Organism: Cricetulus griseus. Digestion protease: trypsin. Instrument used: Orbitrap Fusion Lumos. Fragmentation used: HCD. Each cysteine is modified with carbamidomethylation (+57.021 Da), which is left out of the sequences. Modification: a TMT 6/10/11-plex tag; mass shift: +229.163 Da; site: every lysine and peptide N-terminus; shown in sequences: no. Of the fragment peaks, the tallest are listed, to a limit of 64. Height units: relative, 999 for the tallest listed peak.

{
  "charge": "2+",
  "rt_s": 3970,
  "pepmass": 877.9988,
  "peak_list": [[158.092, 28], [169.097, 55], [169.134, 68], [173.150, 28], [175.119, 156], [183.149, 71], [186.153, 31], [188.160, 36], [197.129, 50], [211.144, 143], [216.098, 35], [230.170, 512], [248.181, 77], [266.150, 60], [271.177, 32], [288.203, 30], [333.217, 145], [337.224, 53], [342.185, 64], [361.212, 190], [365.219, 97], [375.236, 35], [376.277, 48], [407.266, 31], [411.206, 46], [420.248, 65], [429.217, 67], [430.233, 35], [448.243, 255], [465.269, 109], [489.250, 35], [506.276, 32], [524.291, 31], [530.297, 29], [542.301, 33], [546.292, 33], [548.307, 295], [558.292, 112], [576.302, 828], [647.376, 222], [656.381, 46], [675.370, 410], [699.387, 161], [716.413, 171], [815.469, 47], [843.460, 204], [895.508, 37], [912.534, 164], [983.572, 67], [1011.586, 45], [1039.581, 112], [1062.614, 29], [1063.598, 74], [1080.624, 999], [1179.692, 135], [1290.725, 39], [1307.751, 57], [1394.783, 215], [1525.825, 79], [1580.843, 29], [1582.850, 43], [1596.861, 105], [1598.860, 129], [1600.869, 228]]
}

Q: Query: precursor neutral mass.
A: Result 1753.983 Da; calc: (m/z − 1.00728) × 2.

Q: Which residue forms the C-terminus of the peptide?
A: Residue: arginine (R).

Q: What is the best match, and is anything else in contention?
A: MSQVPAPVPLMSLR
Confidence in the match: near certain, 99%

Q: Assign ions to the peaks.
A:
y(1)-NH3 158.092
internal PA 169.097
internal VP-CO 169.134
y(1) 175.119
internal PL-CO 183.149
internal VP 197.129
internal PL 211.144
internal SQ 216.098
tag ion 230.170
internal PAP 266.150
y(2)-NH3 271.177
y(2) 288.203
a(1) 333.217
internal PLM 342.185
b(1) 361.212
internal VPAP 365.219
y(3) 375.236
internal PVPL 407.266
a(2) 420.248
internal PLMS 429.217
b(2)-H2O 430.233
b(2) 448.243
y(4)-NH3 489.250
y(4) 506.276
internal PLMSL 542.301
a(3) 548.307
b(3)-H2O 558.292
b(3) 576.302
a(4) 647.376
b(4) 675.370
y(6)-NH3 699.387
y(6) 716.413
a(6) 815.469
b(6) 843.460
y(8)-NH3 895.508
y(8) 912.534
y(9) 983.572
a(8) 1011.586
b(8) 1039.581
y(10)-H2O 1062.614
y(10)-NH3 1063.598
y(10) 1080.624
y(11) 1179.692
y(12)-NH3 1290.725
y(12) 1307.751
y(13) 1394.783

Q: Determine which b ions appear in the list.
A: b1, b2, b3, b4, b6 and b8.

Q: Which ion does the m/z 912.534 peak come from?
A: Identity of m/z 912.534: y(8) - the last 8 residues (PVPLMSLR), charge 1+.

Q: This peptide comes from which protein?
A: Serine/arginine repetitive matrix protein 2 (I79_022432, G3IFB0), residues 2196 to 2209; it is shared, with other genes numbering 1.